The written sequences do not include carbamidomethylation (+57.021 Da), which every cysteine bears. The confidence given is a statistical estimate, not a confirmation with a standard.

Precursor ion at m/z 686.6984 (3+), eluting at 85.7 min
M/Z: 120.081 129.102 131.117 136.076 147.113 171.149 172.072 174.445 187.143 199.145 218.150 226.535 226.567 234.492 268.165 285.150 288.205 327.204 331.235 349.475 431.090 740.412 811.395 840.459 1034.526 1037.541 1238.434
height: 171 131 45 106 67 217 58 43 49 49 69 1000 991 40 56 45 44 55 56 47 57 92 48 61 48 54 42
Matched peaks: 147.113 y1 | 218.150 y2 | 331.235 y3 | 199.145 b2 | 327.204 b3 | 129.102 y1-H2O | 171.149 a2 | 120.081 immonium F | 136.076 immonium Y
Best match: VVQDEDKFELFTIYIAK
Estimated confidence: 90%
PTMs: none; Calculated monoisotopic mass: 2057.0721 Da; Mass error: +0.6 ppm; Intensity explained: 25%; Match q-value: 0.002; Source protein: Pre-mRNA-splicing factor SYF1 (FOMPIDRAFT_1154552, S8ELE8); Location: 801-817; Stretches of unproven order: D4-Y14

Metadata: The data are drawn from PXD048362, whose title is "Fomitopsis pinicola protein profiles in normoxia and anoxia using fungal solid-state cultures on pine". Organism: Fomitopsis pinicola. Enzyme: trypsin. Which instrument? Orbitrap Exploris 480.